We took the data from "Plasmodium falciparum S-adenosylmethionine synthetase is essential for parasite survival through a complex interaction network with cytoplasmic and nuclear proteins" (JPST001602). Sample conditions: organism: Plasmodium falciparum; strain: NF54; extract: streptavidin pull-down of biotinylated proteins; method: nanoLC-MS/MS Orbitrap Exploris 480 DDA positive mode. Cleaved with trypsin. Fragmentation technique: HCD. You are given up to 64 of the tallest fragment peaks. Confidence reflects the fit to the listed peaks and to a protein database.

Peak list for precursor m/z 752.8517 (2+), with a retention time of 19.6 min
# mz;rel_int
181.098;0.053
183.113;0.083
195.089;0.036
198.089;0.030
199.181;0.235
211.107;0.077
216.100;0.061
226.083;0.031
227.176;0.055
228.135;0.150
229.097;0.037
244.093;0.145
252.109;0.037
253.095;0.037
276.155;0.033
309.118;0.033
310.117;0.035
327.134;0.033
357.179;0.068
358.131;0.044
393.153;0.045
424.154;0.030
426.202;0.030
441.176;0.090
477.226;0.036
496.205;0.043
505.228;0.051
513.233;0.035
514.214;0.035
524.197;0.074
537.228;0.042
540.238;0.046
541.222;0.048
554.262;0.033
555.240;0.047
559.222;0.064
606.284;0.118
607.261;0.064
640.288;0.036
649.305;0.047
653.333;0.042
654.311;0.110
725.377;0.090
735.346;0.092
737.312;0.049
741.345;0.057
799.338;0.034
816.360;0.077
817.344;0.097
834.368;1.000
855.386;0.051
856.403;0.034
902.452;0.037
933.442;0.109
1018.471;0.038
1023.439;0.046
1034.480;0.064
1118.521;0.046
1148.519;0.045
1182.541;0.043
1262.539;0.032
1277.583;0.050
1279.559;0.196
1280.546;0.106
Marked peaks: NT-H2O internal (198.09) | b2-NH3 (211.11) | NT internal (216.10) | NE-H2O internal (226.08) | b2 (228.14) | NE internal (244.09) | y2 (276.16) | b3 (357.18) | y4 (505.23) | b5-H2O (554.26) | b5-NH3 (555.24) | PMTND internal (559.22) | y5 (606.28) | b6-H2O (653.33) | b6-NH3 (654.31) | y6 (737.31) | y7-H2O (816.36) | y7-NH3 (817.34) | y7 (834.37) | y8 (933.44) | y9 (1034.48) | y10 (1148.52) | y11 (1277.58)
Call: INENTVPMTNDEK (confidence 0.99)
Calculated mass: 1503.6875 Da
Precursor mass error: +0.9 ppm
Intensity explained: 52%
Bonds covered: 9 of 12
Measured neutral mass: 1503.689 Da